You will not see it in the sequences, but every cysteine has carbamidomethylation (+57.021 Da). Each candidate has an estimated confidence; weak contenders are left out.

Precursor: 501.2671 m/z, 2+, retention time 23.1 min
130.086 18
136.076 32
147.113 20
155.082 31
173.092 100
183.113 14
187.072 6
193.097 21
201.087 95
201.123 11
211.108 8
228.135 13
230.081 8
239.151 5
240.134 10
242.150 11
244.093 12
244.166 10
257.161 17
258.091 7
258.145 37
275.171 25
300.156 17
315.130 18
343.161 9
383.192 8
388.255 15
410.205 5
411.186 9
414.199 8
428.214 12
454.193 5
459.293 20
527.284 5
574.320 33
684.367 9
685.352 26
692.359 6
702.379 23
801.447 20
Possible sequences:
1. AEVQDALQK 0.99
PTMs: none | Molecular formula: C42H72N12O16 | Precursor mass error: +0.7 ppm | Intensity explained: 76% | Protein match: C4a anaphylatoxin (LOC100059239, A0A9L0R7H5) | Organism: Equus caballus | Order not fixed by the main ion series: A1-E2
Peak labels: {"y1-NH3+": 130.086, "y1+": 147.113, "a2+": 173.092, "int(DA)": 187.072, "b2+": 201.087, "int(VQ)": 228.135, "int(LQ)": 242.150, "int(QD)": 244.093, "y2-H2O+": 257.161, "y2-NH3+": 258.145, "y2+": 275.171, "b3+": 300.156, "int(QDA)": 315.130, "int(VQD)": 343.161, "y3+": 388.255, "b4-H2O+": 410.205, "b4-NH3+": 411.186, "int(VQDA)": 414.199, "b4+": 428.214, "y4+": 459.293, "y5+": 574.320, "y6-H2O+": 684.367, "y6-NH3+": 685.352, "y6+": 702.379, "y7+": 801.447}

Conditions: The sample material stems from Equus caballus. Conditions of this sample: material: synovial fluid; health: osteochondrosis; extract: ProteoMiner low-abundance protein enrichment, on-bead tryptic digest. The protease here was trypsin. Spectrometer: Q Exactive.